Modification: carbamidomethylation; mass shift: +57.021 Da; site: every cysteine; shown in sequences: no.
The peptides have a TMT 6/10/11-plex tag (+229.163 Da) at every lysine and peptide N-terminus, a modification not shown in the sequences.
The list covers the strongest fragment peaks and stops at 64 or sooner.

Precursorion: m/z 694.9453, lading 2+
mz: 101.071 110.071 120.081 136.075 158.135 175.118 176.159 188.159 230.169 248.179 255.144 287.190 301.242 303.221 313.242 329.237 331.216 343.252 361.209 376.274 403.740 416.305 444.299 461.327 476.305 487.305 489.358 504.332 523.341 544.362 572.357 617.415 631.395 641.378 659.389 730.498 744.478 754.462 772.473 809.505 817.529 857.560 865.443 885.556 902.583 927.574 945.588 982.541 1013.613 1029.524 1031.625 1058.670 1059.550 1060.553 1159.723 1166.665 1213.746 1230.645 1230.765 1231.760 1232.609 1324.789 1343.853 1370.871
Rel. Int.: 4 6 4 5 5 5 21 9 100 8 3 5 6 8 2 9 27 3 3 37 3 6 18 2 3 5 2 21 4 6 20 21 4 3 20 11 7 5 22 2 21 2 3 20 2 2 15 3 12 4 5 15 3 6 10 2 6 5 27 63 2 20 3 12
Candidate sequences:
- TLQSLLQK	very high
Formula: C57[13C]8H115N13[15N]2O17
Theoretical neutral mass: 1387.8804 Da
Explained intensity: 60%
Cleavages seen: 7 of 7
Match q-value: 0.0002
Protein: Uncharacterized protein (NEMVEDRAFT_v1g242477, A7S2Y5)
Order not shown by the fragments: none
Peak labels: [(230.169, "intact tag"), (376.274, "y1"), (331.216, "b1"), (772.473, "b5"), (504.332, "y2"), (817.529, "y5"), (617.415, "y3"), (659.389, "b4"), (572.357, "b3"), (885.556, "b6"), (444.299, "b2"), (1058.670, "y7"), (945.588, "y6"), (1013.613, "b7"), (730.498, "y4"), (303.221, "a1"), (744.478, "a5"), (416.305, "a2"), (544.362, "a3"), (754.462, "b5-H2O"), (487.305, "y2-NH3"), (631.395, "a4"), (101.071, "Imm-Q"), (641.378, "b4-H2O"), (857.560, "a6"), (927.574, "y6-H2O")]

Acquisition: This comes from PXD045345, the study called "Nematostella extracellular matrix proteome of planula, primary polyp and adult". This one is from Nematostella vectensis. Proteins were cut into peptides with trypsin. The mass spectrometer used for acquisition was Q Exactive.